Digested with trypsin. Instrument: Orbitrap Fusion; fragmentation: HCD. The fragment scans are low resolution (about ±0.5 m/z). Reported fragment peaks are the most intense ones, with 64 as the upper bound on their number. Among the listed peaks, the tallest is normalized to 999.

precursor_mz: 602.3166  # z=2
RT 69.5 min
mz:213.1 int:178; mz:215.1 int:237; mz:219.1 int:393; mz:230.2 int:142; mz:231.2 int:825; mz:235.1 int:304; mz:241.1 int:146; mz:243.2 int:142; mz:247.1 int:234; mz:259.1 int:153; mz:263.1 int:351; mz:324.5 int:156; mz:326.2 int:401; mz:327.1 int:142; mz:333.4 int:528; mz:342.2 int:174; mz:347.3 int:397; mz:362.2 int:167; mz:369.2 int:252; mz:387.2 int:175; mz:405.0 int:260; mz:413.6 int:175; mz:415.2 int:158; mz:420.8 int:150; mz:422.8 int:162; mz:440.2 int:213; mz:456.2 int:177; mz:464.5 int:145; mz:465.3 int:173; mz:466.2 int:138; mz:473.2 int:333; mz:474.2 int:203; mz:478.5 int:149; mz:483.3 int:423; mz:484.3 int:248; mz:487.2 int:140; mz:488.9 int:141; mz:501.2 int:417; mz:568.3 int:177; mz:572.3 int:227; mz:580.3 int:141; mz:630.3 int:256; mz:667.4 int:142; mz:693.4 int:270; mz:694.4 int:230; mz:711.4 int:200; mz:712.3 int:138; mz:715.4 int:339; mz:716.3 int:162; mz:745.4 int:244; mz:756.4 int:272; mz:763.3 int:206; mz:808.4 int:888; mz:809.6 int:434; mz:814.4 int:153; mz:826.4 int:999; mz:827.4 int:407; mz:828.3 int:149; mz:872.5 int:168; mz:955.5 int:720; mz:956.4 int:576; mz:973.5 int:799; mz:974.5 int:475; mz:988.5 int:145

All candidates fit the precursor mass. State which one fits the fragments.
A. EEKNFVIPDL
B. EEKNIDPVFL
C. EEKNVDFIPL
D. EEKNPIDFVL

D, i.e. EEKNPIDFVL. Matching the b and y ions to the spectrum gives 6 for A, 6 for B, 7 for C and 10 for D.

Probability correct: 0.99
Labelled peaks:
259.1: b2
387.2: b3
501.2: b4
711.4: b6
826.4: b7
973.5: b8
241.1: b2-H2O
369.2: b3-H2O
483.3: b4-H2O
580.3: b5-H2O
693.4: b6-H2O
808.4: b7-H2O
955.5: b8-H2O
231.2: y2 or a2
473.2: y8(2+) or a4
827.4: b7 M+1
974.5: b8 M+1